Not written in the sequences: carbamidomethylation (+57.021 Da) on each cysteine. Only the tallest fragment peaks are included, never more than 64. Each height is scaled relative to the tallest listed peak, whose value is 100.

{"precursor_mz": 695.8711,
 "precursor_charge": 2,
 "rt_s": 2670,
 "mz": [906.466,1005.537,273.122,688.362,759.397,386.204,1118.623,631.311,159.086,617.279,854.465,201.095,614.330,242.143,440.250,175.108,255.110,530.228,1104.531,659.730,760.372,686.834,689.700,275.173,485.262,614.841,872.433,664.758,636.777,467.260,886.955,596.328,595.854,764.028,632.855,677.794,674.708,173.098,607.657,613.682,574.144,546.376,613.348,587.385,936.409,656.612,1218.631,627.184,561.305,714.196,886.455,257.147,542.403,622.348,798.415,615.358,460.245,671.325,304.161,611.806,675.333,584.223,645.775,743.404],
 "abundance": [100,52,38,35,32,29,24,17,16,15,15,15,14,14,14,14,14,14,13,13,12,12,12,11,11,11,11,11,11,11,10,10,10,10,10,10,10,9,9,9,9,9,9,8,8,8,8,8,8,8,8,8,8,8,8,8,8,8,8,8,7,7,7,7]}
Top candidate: GSQLVFAANDLQK
Assignment confidence: confident, 99%
Could also be: none found
PTMs: none; Theoretical neutral mass: 1389.7252 Da; Error: +1.7 ppm; Backbone bonds with an ion: 6 of 12; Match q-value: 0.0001; Species: Toxoplasma gondii; Neutral mass: 1389.728 Da
Peak labels: 255.110 b3-18, 273.122 b3, 275.173 y2, 386.204 b4, 467.260 b5-18, 614.330 b6-18, 614.841 y11-18^2, 688.362 y6, 759.397 y7, 906.466 y8, 1005.537 y9, 1118.623 y10

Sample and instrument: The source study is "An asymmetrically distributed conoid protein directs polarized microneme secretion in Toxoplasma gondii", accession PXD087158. Sampled organism(s): Toxoplasma gondii ME49. Sample conditions: extract: streptavidin enrichment of biotinylated proteins, in-gel tryptic digest. For digestion, trypsin was used.